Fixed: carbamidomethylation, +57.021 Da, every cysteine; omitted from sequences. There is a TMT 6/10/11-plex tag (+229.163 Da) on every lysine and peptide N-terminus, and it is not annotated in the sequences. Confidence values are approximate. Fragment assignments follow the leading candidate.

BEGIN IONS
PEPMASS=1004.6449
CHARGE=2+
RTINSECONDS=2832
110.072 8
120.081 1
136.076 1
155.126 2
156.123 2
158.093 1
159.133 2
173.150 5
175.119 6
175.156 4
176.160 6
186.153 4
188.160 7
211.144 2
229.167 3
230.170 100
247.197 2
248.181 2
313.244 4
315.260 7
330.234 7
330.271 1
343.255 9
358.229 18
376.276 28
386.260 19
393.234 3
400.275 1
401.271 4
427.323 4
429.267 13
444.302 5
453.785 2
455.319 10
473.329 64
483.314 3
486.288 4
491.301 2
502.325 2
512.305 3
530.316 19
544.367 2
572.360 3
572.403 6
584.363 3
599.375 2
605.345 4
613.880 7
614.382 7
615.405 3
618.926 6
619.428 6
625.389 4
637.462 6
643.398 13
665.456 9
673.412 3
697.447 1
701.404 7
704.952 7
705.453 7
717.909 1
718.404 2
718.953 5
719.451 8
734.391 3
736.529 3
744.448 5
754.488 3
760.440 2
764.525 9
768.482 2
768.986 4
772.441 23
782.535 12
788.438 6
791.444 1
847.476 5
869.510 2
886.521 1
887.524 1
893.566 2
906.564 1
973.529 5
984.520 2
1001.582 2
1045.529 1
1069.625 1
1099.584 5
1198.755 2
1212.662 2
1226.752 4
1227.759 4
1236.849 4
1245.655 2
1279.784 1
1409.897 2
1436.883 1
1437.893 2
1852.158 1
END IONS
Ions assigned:
| m/z | ion |
|---|---|
| 230.17 | whole tag |
| 473.33 | y(2) |
| 376.28 | y(1) |
| 772.44 | b(5) |
| 530.32 | b(3) |
| 358.23 | b(1) |
| 643.40 | b(4) |
| 429.27 | b(2) |
| 782.54 | y(5) |
| 455.32 | y(2)-H2O |
| 764.53 | int. PKPIV |
| 665.46 | int. PKPI |
| 719.45 | b(9)(2+) M+1 |
| 330.23 | a(1) |
| 614.38 | b(7)(2+) M+1 |
| 613.88 | b(7)(2+) |
| 572.40 | y(3) |
| 619.43 | y(7)(2+) M+1 |
| 618.93 | y(7)(2+) |
| 718.95 | b(9)(2+) |
| 744.45 | a(5) |
| 1227.76 | b(7) M+1 |
| 1236.85 | y(7) |
| 1226.75 | b(7) |
| 625.39 | b(4)-H2O |
| 768.99 | b(10)(2+) M+1 |
| 401.27 | a(2) |
| 615.41 | a(4) |
| 512.31 | b(3)-H2O |
| 584.36 | int. EPK |
| 1198.76 | a(7) |
| 502.33 | a(3) |
| 1437.89 | b(9) M+1 |
| 768.48 | b(10)(2+) |
| 1436.88 | b(9) |
| 697.45 | int. LEPK |
Possible identities:
* QATLEPKPIVPK, firm
PTMs: only the fixed ones; Calculated mass: 2007.2701 Da; Precursor error: +2.6 ppm; Share of listed intensity explained: 65%; Bonds covered: 9 of 11; Source protein: Junctophilin-2 (Jph2, Q9ET78); Protein positions: 619-630; Neutral mass: 2007.275 Da; Order not fixed by the main ion series: P6-K7, P8-I9

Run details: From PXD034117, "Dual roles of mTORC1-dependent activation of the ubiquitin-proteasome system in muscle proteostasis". The biological material was derived from Mus musculus. Sample details: material: skeletal muscle. Enzymatic digestion was performed using trypsin. Tandem mass spectra were obtained on Q Exactive HF.